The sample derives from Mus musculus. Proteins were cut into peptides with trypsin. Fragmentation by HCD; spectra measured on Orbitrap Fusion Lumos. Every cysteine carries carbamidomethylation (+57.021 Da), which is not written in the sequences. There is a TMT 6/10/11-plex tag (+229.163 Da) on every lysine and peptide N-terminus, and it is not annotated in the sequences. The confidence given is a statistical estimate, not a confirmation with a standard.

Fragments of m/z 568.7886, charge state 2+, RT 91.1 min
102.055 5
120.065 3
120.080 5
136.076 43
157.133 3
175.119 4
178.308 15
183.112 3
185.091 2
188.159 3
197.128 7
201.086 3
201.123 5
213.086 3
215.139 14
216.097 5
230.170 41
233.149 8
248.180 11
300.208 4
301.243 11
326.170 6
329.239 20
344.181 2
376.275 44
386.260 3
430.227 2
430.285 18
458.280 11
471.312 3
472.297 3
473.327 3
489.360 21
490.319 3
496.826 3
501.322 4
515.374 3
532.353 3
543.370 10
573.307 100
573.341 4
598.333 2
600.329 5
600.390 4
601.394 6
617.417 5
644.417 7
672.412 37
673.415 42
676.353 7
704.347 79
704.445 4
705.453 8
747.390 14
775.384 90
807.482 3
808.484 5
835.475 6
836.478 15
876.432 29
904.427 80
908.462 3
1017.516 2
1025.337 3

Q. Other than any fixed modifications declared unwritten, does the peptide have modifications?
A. The answer is no.

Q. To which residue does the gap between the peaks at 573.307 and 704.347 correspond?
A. That is a gap of 131.040, so it matches methionine (M) (residue mass 131.040).

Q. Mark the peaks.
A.
y1 +T: 120.07
y2 +L: 233.15
b1 +V: 329.24
b2 +E: 458.28
b3 +D: 573.31
b4 +M: 704.35
b5 +A: 775.38
b6 +E: 904.43
b7 +L: 1017.52
y1-18: 102.06
y2-18: 215.14
y3-18: 344.18
a1: 301.24
a2: 430.29
a4: 676.35
a5: 747.39
a6: 876.43
internal-AE: 201.09
tag ion: 230.17

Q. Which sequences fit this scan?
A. VEDMAELT
P(correct): 99%
Not ruled out: none close